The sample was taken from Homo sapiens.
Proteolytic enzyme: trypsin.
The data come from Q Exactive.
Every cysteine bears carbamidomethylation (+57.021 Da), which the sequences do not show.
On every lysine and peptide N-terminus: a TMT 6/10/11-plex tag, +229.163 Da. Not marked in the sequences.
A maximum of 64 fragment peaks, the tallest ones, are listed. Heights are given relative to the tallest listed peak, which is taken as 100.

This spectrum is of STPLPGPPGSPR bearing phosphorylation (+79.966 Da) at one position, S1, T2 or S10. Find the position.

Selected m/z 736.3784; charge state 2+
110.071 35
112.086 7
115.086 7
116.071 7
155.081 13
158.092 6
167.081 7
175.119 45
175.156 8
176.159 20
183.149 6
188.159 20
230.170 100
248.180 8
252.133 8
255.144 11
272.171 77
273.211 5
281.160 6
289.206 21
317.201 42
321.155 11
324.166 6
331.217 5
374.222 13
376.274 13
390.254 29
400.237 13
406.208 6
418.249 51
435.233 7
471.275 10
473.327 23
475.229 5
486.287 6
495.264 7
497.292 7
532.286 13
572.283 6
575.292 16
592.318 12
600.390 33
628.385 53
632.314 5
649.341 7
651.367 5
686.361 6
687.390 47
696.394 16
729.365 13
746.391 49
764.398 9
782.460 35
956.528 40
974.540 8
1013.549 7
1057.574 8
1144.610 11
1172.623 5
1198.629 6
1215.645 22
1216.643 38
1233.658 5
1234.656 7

The assignment to S10 agrees with b2+ at 418.249, b4+ at 628.385 and b6+ at 782.460, while the assignment to T2 does not. With the modification on S10 there is a fit to b1+ at 317.201, b2+ at 418.249 and b4+ at 628.385; with it on S1 there is not. The modification is located at S10, i.e. STPLPGPPGS(ph)PR.

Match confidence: 0.99
Labelled peaks: 230.170 = tag ion, 272.171 = y2+, 628.385 = b4+, 418.249 = b2+, 746.391 = y8-H3PO4+, 687.390 = precursor-H3PO4++, 175.119 = y1+, 317.201 = b1+, 956.528 = y10-H3PO4+, 782.460 = b6+, 600.390 = a4+, 390.254 = a2+, 289.206 = a1+, 400.237 = b2-H2O+, 155.081 = int. PG, 592.318 = y6-H3PO4+, 255.144 = y2-NH3+, 252.133 = int. PGP, 1057.574 = y11-H3PO4+, 495.264 = y5-H3PO4+, 649.341 = y7-H3PO4+, 497.292 = b3-H2O+, 112.086 = imm(R-NH3), 158.092 = y1-NH3+, 406.208 = int. PGPPG